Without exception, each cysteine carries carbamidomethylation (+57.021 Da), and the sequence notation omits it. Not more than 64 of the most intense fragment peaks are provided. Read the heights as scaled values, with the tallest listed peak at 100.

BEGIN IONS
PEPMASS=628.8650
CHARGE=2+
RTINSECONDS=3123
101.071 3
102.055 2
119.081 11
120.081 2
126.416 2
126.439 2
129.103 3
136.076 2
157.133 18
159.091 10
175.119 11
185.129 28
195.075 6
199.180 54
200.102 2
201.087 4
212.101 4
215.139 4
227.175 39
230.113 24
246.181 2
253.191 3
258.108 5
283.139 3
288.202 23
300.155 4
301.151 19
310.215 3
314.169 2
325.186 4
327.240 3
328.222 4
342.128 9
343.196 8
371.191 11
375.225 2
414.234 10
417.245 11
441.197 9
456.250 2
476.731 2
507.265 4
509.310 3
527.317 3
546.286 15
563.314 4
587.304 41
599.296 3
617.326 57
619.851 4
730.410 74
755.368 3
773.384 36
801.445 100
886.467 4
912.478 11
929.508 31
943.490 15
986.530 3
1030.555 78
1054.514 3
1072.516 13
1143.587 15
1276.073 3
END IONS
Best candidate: ILTQAIAEEIR (confidence 99%)
Molecular formula: C55H97N15O18 | Calculated monoisotopic mass: 1255.7136 Da | Matched intensity: 75% | From protein: TLDc domain-containing protein (SMACR_03491, A0A8S8ZKI1) | Position in protein: 134-144 | Taxon: Sordaria macrospora | Precursor neutral mass: 1255.715 Da
Peak assignments:
- 801.445: y7
- 1030.555: y9
- 730.410: y6
- 617.326: y5
- 199.180: a2
- 227.175: b2
- 929.508: y8
- 185.129: AI internal
- 230.113: TQ internal
- 288.202: y2
- 301.151: TQA internal
- 157.133: AI-CO internal
- 546.286: y4
- 912.478: y8-NH3
- 417.245: y3
- 175.119: y1
- 414.234: LTQA internal
- 343.196: LTQ internal
- 619.851: precursor-H2O²⁺
- 325.186: LTQ-H2O internal
- 212.101: TQ-H2O internal
- 328.222: b3
- 201.087: AE internal
- 507.265: y9-NH3²⁺
- 563.314: y10-H2O²⁺
- 215.139: LT internal
- 527.317: b5
- 509.310: b5-H2O
- 101.071: immonium Q
- 283.139: TQA-H2O internal
- 310.215: b3-H2O
- 314.169: IAE internal
- 456.250: y8-H2O²⁺
- 200.102: QA internal
- 102.055: immonium E

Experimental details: This one is from Sordaria macrospora. Conditions of this sample: strain: R19027 (wild type); genotype: wild type; genome: PRJNA391581; material: mycelium; time: 7 days; medium: BMM liquid medium; method: trypsin digestion, pH 8. Digestion enzyme: trypsin.